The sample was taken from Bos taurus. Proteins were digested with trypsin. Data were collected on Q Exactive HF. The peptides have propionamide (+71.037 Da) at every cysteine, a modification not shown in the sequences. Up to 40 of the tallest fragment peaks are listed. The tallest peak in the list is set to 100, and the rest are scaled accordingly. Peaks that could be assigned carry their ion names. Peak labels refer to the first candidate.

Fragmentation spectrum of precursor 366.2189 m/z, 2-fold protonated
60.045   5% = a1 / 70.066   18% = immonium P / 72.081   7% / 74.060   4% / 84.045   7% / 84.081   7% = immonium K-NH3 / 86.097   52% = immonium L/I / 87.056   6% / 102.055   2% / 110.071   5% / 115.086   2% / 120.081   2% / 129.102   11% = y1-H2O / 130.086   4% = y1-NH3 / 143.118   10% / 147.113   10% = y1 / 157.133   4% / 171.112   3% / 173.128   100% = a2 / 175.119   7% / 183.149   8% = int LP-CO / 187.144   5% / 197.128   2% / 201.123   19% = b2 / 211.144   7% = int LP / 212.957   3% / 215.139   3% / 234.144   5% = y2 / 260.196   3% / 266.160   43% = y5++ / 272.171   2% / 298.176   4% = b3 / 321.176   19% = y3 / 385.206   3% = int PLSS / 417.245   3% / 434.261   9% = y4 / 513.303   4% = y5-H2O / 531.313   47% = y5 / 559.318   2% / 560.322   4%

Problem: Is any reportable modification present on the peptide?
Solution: No, none.

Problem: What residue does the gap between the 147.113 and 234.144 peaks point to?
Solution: Spacing 87.031 -> serine (S), residue mass 87.032.

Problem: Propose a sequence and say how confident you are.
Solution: SLPLSSK (0.99)

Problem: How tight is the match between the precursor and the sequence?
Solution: Calculated m/z 366.2185 implies an error of +1.0 ppm.

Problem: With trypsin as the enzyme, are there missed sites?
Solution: It has none.

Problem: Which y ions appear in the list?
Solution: y1, y2, y3, y4 and y5.